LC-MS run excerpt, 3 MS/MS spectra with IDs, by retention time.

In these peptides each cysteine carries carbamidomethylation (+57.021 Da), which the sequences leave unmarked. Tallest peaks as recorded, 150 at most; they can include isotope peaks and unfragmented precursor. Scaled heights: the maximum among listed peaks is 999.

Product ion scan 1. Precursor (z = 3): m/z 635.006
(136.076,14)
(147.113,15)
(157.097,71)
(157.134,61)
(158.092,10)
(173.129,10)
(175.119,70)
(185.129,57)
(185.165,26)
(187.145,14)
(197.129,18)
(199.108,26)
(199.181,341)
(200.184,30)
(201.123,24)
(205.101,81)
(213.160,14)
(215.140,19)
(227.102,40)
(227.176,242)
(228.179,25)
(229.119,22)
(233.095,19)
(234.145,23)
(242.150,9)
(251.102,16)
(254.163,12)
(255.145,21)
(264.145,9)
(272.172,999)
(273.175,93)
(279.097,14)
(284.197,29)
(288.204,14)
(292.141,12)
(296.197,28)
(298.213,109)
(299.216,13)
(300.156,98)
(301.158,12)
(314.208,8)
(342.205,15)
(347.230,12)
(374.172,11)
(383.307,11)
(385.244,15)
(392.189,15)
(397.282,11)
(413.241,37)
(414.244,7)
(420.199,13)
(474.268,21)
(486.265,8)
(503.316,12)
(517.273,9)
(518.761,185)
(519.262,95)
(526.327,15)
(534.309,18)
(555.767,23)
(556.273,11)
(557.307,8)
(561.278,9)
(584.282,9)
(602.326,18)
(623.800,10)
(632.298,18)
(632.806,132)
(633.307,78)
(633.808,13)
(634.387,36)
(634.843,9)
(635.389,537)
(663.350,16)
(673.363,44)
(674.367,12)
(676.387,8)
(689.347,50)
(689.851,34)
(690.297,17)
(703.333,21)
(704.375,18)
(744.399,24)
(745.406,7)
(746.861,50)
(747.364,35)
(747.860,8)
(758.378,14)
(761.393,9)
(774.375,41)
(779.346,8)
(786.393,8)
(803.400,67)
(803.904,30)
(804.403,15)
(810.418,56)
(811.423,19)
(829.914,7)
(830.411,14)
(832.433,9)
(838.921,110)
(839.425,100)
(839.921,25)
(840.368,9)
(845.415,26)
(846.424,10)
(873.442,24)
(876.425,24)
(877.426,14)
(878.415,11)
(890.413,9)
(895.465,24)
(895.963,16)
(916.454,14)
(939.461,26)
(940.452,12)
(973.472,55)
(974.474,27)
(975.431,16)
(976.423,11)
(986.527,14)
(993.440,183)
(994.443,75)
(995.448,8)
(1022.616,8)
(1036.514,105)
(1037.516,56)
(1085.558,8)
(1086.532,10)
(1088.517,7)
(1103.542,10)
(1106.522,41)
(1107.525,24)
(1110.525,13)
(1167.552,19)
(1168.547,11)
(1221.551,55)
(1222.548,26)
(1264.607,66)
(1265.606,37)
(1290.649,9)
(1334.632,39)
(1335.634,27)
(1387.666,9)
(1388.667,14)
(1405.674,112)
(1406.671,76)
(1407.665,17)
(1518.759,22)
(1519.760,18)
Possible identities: {"ILAIDLPGHGASSNAVDPR": "very high"}
Elemental formula: C82H135N25O27 | Monoisotopic mass: 1901.9959 Da | Matched intensity: 54% | Bond coverage: 16 of 18 | Organism: Photorhabdus laumondii | Order taken from the database: S13-N14, V16-D17
Marked peaks: 175.12: y1; 272.17: y2; 486.27: y4; 557.31: y5; 758.38: y7; 845.42: y8; 916.45: y9; 973.47: y10; 1110.53: y11; 555.77: y11++; 1167.55: y12; 584.28: y12++; 1264.61: y13; 632.81: y13++; 689.35: y14++; 746.86: y15++; 803.40: y16++; 838.92: y17++; 895.47: y18++; 227.18: b2; 298.21: b3; 526.33: b5; 158.09: y1-NH3; 254.16: y2-H2O; 255.15: y2-NH3; 623.80: y13-H2O++; 829.91: y17-H2O++; 830.41: y17-NH3++; 199.18: a2; 157.13: LA-CO internal; 185.13: LA internal; 201.12: ID-CO internal; 229.12: ID internal; 292.14: PGH internal; 300.16: AID internal; 342.21: IDL internal; 413.24: LAID internal; 420.20: PGHGA internal; 200.18: a2 isotope; 228.18: b2 isotope; 273.18: y2 isotope; 299.22: b3 isotope; 301.16: AID internal isotope; 414.24: LAID internal isotope; 556.27: y11++ isotope; 633.31: y13++ isotope; 633.81: y13++ 2nd isotope; 689.85: y14++ isotope; 747.36: y15++ isotope; 747.86: y15++ 2nd isotope; 803.90: y16++ isotope; 804.40: y16++ 2nd isotope; 839.43: y17++ isotope; 839.92: y17++ 2nd isotope; 846.42: y8 isotope; 895.96: y18++ isotope; 974.47: y10 isotope; 1168.55: y12 isotope; 1265.61: y13 isotope
Probably co-isolated: TMPEFCGVISK, 2+, precursor 634.81. Ions: 147.11: y1; 233.10: b2; 234.15: y2; 347.23: y3; 503.32: y5; 663.35: y6; 810.42: y7; 939.46: y8; 1036.51: y9

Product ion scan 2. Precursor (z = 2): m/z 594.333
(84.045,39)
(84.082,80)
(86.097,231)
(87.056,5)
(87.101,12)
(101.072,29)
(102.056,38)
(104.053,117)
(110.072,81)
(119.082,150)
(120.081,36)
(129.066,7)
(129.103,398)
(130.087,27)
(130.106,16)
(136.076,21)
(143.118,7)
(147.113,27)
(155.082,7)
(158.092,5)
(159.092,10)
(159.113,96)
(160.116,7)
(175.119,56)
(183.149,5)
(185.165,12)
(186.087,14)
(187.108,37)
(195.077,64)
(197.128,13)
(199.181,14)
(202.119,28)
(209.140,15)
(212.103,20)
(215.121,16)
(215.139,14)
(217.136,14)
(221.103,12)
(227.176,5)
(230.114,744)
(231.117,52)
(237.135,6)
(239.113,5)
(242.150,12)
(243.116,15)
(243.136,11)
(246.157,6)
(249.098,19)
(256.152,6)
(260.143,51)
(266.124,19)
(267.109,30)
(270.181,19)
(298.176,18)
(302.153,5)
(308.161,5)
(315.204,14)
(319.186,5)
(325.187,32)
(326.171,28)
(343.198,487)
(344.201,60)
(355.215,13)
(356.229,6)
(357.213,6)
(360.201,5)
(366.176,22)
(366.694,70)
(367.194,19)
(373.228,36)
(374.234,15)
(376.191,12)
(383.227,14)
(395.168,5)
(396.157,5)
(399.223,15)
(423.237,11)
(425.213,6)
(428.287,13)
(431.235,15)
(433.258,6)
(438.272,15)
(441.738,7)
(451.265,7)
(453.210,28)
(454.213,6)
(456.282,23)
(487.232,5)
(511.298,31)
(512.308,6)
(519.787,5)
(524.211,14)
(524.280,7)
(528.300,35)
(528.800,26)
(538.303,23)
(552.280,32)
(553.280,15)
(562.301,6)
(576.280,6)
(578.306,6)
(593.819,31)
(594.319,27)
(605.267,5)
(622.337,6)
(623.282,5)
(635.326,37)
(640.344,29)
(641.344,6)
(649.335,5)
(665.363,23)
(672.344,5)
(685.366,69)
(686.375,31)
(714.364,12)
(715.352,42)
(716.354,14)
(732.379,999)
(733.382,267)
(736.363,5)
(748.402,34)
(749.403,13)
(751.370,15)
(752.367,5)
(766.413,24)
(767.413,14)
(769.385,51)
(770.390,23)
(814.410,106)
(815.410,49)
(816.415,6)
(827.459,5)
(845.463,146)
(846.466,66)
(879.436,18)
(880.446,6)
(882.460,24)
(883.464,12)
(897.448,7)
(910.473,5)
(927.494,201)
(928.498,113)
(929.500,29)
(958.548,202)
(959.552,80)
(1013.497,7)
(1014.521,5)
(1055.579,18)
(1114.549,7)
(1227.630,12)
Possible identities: {"TQLLPGFANAR": "very high"}
Elemental formula: C53H86N16O15 | Monoisotopic mass: 1186.6459 Da | Matched intensity: 57% | Bond coverage: 9 of 10 | Organism: Photorhabdus laumondii | Order taken from the database: T1-Q2
Marked peaks: 175.12: y1; 246.16: y2; 360.20: y3; 431.24: y4; 578.31: y5; 635.33: y6; 732.38: y7; 366.69: y7++; 845.46: y8; 423.24: y8++; 958.55: y9; 230.11: b2; 343.20: b3; 456.28: b4; 158.09: y1-NH3; 715.35: y7-NH3; 212.10: b2-H2O; 325.19: b3-H2O; 326.17: b3-NH3; 438.27: b4-H2O; 202.12: a2; 315.20: a3; 428.29: a4; 155.08: PG internal; 186.09: AN internal; 199.18: LL-CO internal; 227.18: LL internal; 242.15: QL internal; 302.15: PGF internal; 487.23: PGFAN internal; 84.05: immonium Q-NH3; 86.10: immonium L/I; 87.06: immonium N; 101.07: immonium Q; 120.08: immonium F; 87.10: immonium L/I isotope; 231.12: b2 isotope; 344.20: b3 isotope; 367.19: y7++ isotope; 716.35: y7-NH3 isotope; 733.38: y7 isotope; 846.47: y8 isotope; 959.55: y9 isotope
Probably co-isolated: SVEHVLTMIEEHQVK, 3+, precursor 593.64. Ions: 147.11: y1; 187.11: b2; 374.23: y3; 453.21: b4; 511.30: y4; 552.28: b5; 640.34: y5; 665.36: b6; 766.41: b7; 769.39: y6; 882.46: y7; 897.45: b8; 1013.50: y8; 1114.55: y9; 1227.63: y10

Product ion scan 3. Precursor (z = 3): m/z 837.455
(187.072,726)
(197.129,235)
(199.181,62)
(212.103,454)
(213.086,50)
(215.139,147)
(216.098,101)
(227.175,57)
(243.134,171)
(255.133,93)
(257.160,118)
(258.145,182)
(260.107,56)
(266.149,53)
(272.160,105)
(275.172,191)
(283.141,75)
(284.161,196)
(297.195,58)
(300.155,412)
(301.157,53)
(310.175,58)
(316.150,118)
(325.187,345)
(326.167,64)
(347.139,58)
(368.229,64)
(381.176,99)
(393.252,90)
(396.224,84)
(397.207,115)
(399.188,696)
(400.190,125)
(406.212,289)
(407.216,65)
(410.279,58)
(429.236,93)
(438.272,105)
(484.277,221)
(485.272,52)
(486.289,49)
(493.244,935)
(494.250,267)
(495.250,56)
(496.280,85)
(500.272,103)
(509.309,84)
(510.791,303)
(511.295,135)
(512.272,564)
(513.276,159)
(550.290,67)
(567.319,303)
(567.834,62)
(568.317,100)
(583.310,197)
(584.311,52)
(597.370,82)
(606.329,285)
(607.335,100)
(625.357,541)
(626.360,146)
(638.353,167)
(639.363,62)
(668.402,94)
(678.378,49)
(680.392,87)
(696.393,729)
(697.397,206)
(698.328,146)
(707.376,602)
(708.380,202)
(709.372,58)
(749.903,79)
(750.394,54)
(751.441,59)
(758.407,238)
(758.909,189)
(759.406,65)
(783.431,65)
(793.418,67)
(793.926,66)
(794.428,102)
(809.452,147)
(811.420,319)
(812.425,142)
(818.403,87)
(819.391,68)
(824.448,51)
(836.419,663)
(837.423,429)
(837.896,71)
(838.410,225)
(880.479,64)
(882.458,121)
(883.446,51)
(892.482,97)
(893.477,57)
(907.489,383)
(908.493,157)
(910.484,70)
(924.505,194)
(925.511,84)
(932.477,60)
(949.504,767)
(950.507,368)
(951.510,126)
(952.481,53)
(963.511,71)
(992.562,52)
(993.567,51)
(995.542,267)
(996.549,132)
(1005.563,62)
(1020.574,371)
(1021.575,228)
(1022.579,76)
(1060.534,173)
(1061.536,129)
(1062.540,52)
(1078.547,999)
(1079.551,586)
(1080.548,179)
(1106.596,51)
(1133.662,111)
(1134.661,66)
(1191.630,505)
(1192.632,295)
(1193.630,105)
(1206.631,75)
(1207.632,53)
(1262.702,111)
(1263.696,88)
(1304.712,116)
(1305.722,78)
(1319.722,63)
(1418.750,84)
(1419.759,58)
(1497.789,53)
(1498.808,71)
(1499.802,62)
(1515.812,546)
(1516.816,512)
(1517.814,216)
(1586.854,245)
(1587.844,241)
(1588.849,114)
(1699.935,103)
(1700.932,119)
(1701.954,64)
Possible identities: {"DALPVSDIIAPNLLELETLSMQK": "very high"}
Elemental formula: C111H188N26O37S | Monoisotopic mass: 2509.3349 Da | Matched intensity: 71% | Bond coverage: 18 of 22 | Organism: Photorhabdus laumondii | Order taken from the database: D1-A2, D7-I8, L16-E17, Q22-K23
Marked peaks: 275.17: y2; 406.21: y3; 493.24: y4; 606.33: y5; 707.38: y6; 949.50: y8; 1078.55: y9; 1191.63: y10; 1304.71: y11; 1418.75: y12; 1515.81: y13; 758.41: y13++; 1586.85: y14; 1699.94: y15; 187.07: b2; 300.16: b3; 397.21: b4; 496.28: b5; 583.31: b6; 811.42: b8; 924.51: b9; 995.54: b10; 1206.63: b12; 1319.72: b13; 257.16: y2-H2O; 258.15: y2-NH3; 818.40: y7-H2O; 819.39: y7-NH3; 932.48: y8-NH3; 1060.53: y9-H2O; 1497.79: y13-H2O; 272.16: a3; 783.43: a8; 197.13: PV internal; 199.18: II-CO internal; 212.10: PN internal; 215.14: TL internal; 227.18: II internal; 243.13: LE internal; 260.11: MQ internal; 266.15: PVS-H2O internal; 283.14: APN internal; 284.16: PVS internal; 316.15: SDI internal; 325.19: PNL internal; 347.14: SMQ internal; 396.22: IAPN internal; 399.19: PVSD internal; 429.24: SDII internal; 438.27: PNLL internal; 512.27: PVSDI internal; 567.32: PNLLE internal; 625.36: PVSDII internal; 680.39: PNLLEL internal; 301.16: b3 isotope; 400.19: PVSD internal isotope; 407.22: y3 isotope; 494.25: y4 isotope; 495.25: y4 2nd isotope; 513.28: PVSDI internal isotope; 568.32: PNLLE internal isotope; 584.31: b6 isotope; 607.34: y5 isotope; 626.36: PVSDII internal isotope; 708.38: y6 isotope; 709.37: y6 2nd isotope; 758.91: y13++ isotope; 759.41: y13++ 2nd isotope; 812.43: b8 isotope; 925.51: b9 isotope; 950.51: y8 isotope; 951.51: y8 2nd isotope; 996.55: b10 isotope; 1061.54: y9-H2O isotope; 1062.54: y9-H2O 2nd isotope; 1079.55: y9 isotope; 1080.55: y9 2nd isotope; 1192.63: y10 isotope; 1193.63: y10 2nd isotope; 1207.63: b12 isotope; 1305.72: y11 isotope; 1419.76: y12 isotope; 1498.81: y13-H2O isotope; 1499.80: y13-H2O 2nd isotope; 1516.82: y13 isotope; 1517.81: y13 2nd isotope; 1587.84: y14 isotope; 1588.85: y14 2nd isotope; 1700.93: y15 isotope; 1701.95: y15 2nd isotope

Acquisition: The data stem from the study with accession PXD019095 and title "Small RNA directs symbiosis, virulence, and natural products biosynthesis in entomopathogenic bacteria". Source organism: Photorhabdus laumondii. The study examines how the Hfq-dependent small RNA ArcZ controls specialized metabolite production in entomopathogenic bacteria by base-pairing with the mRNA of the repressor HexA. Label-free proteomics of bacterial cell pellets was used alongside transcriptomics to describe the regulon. Enzymatic digestion was performed using trypsin. Mass spectrometer used: Q Exactive.